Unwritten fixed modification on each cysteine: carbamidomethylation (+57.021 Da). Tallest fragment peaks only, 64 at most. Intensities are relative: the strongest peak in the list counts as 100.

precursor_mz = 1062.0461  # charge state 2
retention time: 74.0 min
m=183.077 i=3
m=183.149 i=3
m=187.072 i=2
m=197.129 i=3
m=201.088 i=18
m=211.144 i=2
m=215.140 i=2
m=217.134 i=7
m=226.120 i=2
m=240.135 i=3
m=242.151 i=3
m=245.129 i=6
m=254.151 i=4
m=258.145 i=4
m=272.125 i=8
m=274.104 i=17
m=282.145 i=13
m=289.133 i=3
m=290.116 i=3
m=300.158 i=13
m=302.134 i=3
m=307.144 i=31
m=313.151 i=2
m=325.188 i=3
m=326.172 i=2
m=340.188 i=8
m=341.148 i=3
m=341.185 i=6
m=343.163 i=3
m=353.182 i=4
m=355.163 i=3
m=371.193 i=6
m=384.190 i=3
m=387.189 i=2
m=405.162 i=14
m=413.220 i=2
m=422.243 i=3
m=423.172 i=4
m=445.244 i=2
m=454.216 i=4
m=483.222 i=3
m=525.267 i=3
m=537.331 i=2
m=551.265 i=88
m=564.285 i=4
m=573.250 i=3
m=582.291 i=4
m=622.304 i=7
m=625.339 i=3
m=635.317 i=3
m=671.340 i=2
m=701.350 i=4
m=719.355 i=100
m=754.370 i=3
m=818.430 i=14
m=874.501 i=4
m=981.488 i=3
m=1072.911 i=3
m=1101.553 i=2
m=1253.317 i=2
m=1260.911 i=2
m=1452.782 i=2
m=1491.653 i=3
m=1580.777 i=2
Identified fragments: 183.077 is b2-H2O; 197.129 is internal-VP; 201.088 is b2; 217.134 is internal-PF-CO; 240.135 is internal-ASV-H2O; 242.151 is internal-AVA; 245.129 is internal-PF; 258.145 is internal-ASV; 282.145 is b3-H2O; 289.133 is y2-H2O; 290.116 is y2-NH3; 300.158 is b3; 307.144 is y2; 353.182 is b4-H2O; 371.193 is b4; 405.162 is internal-PFC; 413.220 is internal-PAPF; 454.216 is y3; 525.267 is b6-H2O; 551.265 is y4; 573.250 is internal-PAPFC; 582.291 is b7-H2O; 622.304 is y5; 671.340 is b8; 719.355 is y6; 754.370 is b9-H2O; 818.430 is y7; 981.488 is y8; 1452.782 is y13
Assignment: EAVAATGATASVIYVPAPFCK
Match confidence: 99%
Other contenders: none
Theoretical neutral mass: 2122.0769 Da; Observed mass: 2122.078 Da; Residues whose order the peaks leave open: E1-A2, A5-A8, T9-I13, C20-K21

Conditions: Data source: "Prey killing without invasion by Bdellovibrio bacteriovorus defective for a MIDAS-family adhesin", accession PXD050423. Proteomics of empty E. coli prey bdelloplasts left after predation by a Bdellovibrio bacteriovorus mutant lacking the MIDAS adhesin gene bd0875. The aim was to show that predator proteins secreted during failed invasion remain in the dead prey. A single enriched sample was analysed. The digesting enzyme was trypsin. Precursors were fragmented using HCD; instrument: Q Exactive.